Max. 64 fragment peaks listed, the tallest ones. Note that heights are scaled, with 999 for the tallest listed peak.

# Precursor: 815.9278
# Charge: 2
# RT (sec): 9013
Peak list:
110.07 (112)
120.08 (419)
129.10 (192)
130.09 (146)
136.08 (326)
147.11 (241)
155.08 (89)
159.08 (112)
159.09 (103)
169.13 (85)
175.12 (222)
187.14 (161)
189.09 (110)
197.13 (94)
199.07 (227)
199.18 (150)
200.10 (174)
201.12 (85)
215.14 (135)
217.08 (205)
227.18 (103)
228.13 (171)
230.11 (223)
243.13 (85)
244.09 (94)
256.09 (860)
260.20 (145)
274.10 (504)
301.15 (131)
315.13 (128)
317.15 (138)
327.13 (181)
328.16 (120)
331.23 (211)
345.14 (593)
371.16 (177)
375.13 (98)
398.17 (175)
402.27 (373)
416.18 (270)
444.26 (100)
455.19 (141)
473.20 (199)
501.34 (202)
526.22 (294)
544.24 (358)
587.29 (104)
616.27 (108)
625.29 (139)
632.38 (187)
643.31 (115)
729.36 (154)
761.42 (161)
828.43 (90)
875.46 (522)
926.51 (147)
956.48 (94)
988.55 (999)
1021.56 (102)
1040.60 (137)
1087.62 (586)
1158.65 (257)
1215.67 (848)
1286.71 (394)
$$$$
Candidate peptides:
1) DTGAAGAVLNEMVAAIK	99%
Mods: none
Formula: C69H119N19O24S
Order taken from the database: D1-T2
Interpreted peaks:
* 147.11 = y1
* 260.20 = y2
* 331.23 = y3
* 402.27 = y4
* 501.34 = y5
* 632.38 = y6
* 761.42 = y7
* 875.46 = y8
* 988.55 = y9
* 1087.62 = y10
* 1158.65 = y11
* 1215.67 = y12
* 1286.71 = y13
* 217.08 = b2
* 274.10 = b3
* 345.14 = b4
* 416.18 = b5
* 473.20 = b6
* 544.24 = b7
* 643.31 = b8
* 129.10 = y1-H2O
* 130.09 = y1-NH3
* 199.07 = b2-H2O
* 256.09 = b3-H2O
* 327.13 = b4-H2O
* 398.17 = b5-H2O
* 455.19 = b6-H2O
* 526.22 = b7-H2O
* 625.29 = b8-H2O
* 189.09 = a2
* 317.15 = a4
* 159.08 = int TG
* 200.10 = int GAA
* 228.13 = int LN
* 230.11 = int TGA
* 244.09 = int NE
* 301.15 = int TGAA
* 375.13 = int NEM

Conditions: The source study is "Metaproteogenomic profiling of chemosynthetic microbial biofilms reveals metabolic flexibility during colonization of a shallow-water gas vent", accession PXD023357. Sample details: organism: microbial mat metagenome (Epsilon- and Gammaproteobacteria); material: filamentous microbial biofilm; setting: shallow-water marine gas vent, about 3 m depth; extract: total protein, Laemmli buffer and urea, in-gel trypsin digest; method: label-free nanoLC-MS/MS, C18, Q Exactive HF, data-dependent acquisition. Peptides were generated by digestion with trypsin.